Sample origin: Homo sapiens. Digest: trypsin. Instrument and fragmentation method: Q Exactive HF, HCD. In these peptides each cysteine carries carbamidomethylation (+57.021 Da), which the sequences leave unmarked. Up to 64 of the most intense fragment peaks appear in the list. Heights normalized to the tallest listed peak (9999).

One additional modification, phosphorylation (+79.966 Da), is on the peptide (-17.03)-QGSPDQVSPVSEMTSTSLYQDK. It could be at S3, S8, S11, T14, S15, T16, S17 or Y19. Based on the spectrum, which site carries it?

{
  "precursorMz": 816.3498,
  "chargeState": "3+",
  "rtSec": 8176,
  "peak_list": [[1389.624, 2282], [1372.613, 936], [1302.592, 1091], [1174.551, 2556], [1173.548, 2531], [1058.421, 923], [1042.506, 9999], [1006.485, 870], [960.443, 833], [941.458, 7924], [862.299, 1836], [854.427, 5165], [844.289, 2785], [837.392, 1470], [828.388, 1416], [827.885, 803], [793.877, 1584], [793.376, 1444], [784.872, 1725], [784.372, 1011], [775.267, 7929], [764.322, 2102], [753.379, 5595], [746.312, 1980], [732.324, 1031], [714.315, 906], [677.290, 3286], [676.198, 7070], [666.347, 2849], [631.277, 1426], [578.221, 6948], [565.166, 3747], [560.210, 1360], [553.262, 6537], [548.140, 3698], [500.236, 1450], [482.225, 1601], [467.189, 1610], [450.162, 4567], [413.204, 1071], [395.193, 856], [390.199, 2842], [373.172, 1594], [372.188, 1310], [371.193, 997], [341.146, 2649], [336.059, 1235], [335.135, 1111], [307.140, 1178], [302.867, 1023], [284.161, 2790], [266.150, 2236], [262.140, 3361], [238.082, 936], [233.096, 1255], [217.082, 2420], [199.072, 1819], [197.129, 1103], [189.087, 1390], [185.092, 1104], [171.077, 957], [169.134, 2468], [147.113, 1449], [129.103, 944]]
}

The site is S3, that is, (-17.03)-QGS(+79.97)PDQVSPVSEMTSTSLYQDK. S3, not S8, is consistent with b5 at 548.140, b6 at 676.198 and b7 at 775.267. Compatible with b5 at 548.140, b6 at 676.198 and b7 at 775.267: S3. Not compatible: S11. Supporting ion data: b6 at 676.198, b7 at 775.267 and y9 at 1042.506. Fit: S3, not T14.

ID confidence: firm
Peak labels: 147.113: y1 +K; 262.140: y2 +D; 390.199: y3 +Q; 553.262: y4 +Y; 666.347: y5 +L; 753.379: y6 +S; 854.427: y7 +T; 941.458: y8 +S; 1042.506: y9 +T; 1173.548: y10 +M; 1302.592: y11 +E; 1389.624: y12 +S; 793.376: y14²⁺ +PV; 336.059: b3 +(-17.03)-QGS(+79.97); 548.140: b5 +PD; 676.198: b6 +Q; 775.267: b7 +V; 862.299: b8 +S; 1058.421: b10 +PV; 129.103: y1-H2O; 372.188: y3-H2O; 373.172: y3-NH3; 837.392: y7-NH3; 784.372: y14-H2O²⁺; 827.885: y15-H2O²⁺; 238.082: b3-H3PO4; 335.135: b4-H3PO4; 450.162: b5-H3PO4; 578.221: b6-H3PO4; 677.290: b7-H3PO4; 764.322: b8-H3PO4; 844.289: b8-H2O; 960.443: b10-H3PO4; 169.134: int(PV-CO); 171.077: int(TS-H2O); 185.092: int(SP); 189.087: int(TS); 197.129: int(PV); 199.072: int(SE-H2O); 217.082: int(SE); 233.096: int(MT); 266.150: int(VSP-H2O); 284.161: int(VSP); 341.146: int(PDQ); 371.193: int(SPVS); 413.204: int(PVSE); 784.872: y14-H2O²⁺ isotope; 793.877: y14²⁺ isotope; 828.388: y15-H2O²⁺ isotope; 1174.551: y10 isotope